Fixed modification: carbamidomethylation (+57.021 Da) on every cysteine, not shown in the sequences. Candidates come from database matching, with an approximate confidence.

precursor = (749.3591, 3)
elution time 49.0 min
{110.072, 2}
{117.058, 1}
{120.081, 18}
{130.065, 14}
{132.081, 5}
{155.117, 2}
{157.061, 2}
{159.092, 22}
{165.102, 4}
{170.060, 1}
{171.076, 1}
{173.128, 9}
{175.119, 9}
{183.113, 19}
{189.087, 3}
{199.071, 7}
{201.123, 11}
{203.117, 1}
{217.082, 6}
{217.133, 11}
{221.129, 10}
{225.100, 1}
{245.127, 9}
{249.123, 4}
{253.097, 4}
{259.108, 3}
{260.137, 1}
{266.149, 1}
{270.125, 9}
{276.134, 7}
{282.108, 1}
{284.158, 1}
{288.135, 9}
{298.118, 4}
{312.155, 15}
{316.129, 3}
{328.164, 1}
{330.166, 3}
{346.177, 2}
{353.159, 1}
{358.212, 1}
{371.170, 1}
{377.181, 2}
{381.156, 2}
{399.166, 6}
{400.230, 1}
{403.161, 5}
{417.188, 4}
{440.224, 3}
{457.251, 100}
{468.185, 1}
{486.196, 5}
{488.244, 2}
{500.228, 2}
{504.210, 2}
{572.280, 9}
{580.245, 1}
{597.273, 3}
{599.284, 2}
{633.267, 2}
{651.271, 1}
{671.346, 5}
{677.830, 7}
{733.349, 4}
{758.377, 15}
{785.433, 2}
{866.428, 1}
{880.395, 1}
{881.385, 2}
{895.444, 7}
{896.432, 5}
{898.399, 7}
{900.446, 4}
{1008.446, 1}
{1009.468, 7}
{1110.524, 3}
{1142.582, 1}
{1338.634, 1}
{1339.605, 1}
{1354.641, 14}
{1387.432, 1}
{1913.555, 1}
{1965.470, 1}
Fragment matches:
175.119 y1
400.230 y3
457.251 y4
572.280 y5
671.346 y6
758.377 y7
895.444 y8
1009.468 y9
1110.524 y10
1354.641 y12
677.830 y12^2
201.123 b2
330.166 b3
440.224 y4-NH3
733.349 y13-NH3^2
183.113 b2-H2O
312.155 b3-H2O
599.284 b5-H2O
173.128 a2
189.087 internal-SE-CO
199.071 internal-SE-H2O
217.082 internal-SE
217.133 internal-PF-CO
221.129 internal-TF-CO
225.100 internal-HS
245.127 internal-PF
249.123 internal-TF
260.137 internal-WT-CO
270.125 internal-WT-H2O
276.134 internal-FQ
288.135 internal-WT
298.118 internal-EW-H2O
316.129 internal-EW
328.164 internal-PFT-H2O
346.177 internal-PFT
353.159 internal-TNH
377.181 internal-TFQ
403.161 internal-SEW
500.228 internal-FTNH
504.210 internal-SEWT
597.273 internal-PFTNH
110.072 H immonium
120.081 F immonium
159.092 W immonium
Matches:
1. ISEWTFQPFTNHSVDGPQR (confident)
Modifications: none; Elemental formula: C101H144N28O31; Monoisotopic mass: 2245.0552 Da; Mass error: +0.1 ppm; Protein's organism: Homo sapiens

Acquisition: Species: Homo sapiens. The digestion used trypsin. The data were collected using HCD fragmentation.